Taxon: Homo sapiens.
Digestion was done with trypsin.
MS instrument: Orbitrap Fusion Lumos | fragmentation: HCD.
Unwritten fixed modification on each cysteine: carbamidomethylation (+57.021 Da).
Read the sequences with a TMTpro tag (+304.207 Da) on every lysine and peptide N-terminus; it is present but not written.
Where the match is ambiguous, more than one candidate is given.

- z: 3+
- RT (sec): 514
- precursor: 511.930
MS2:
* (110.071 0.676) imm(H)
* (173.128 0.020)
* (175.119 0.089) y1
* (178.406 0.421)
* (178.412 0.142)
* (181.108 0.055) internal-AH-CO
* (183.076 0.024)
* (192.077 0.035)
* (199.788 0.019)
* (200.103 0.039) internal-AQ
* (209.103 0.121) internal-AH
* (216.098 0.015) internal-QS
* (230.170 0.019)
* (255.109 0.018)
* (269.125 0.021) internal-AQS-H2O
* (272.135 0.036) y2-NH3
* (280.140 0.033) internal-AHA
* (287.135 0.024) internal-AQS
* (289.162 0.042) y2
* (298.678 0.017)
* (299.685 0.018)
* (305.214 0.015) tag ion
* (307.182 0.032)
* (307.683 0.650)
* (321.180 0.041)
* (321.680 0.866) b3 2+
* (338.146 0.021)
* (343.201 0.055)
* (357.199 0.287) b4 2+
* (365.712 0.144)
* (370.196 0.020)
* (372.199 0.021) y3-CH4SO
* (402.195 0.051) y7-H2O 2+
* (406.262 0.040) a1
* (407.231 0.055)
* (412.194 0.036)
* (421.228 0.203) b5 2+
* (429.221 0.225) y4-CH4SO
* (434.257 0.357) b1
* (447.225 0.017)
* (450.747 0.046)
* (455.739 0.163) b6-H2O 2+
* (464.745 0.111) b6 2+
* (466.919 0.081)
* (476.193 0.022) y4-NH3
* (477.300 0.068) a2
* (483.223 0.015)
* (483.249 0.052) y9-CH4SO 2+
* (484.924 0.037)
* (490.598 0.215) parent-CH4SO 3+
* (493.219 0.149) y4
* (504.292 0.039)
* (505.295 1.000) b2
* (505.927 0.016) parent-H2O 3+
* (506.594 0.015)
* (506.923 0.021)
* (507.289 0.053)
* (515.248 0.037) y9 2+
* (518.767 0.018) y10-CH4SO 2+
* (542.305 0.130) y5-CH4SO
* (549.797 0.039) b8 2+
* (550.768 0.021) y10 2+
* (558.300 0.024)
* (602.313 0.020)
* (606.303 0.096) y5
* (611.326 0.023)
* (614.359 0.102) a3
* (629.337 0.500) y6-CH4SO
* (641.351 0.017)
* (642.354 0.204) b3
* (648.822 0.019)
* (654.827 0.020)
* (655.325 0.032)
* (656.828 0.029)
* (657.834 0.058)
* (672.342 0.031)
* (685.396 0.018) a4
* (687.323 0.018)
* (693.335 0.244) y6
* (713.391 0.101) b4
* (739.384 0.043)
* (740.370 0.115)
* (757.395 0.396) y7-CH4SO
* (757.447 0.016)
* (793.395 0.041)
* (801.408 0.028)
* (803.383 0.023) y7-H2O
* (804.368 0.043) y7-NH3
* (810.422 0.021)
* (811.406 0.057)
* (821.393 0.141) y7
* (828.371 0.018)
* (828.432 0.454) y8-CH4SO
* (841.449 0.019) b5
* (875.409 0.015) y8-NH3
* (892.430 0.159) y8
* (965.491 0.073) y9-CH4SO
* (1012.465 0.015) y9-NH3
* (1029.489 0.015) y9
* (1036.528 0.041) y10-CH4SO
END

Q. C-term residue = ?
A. R, that is, arginine.

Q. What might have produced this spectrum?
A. EAHAQSIGM[Oxidation]NR
Chance of being right: 0.99

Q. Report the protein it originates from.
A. DNA replication licensing factor MCM3 (MCM3, P25205), residues 757 to 767.

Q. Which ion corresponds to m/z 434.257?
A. The signal at m/z 434.257 corresponds to b1, namely the first residue (E), charge 1+.

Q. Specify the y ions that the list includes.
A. y1, y2, y4, y5, y6, y7, y8, y9 and y10.

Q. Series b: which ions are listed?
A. b1, b2, b3, b4, b5, b6 and b8.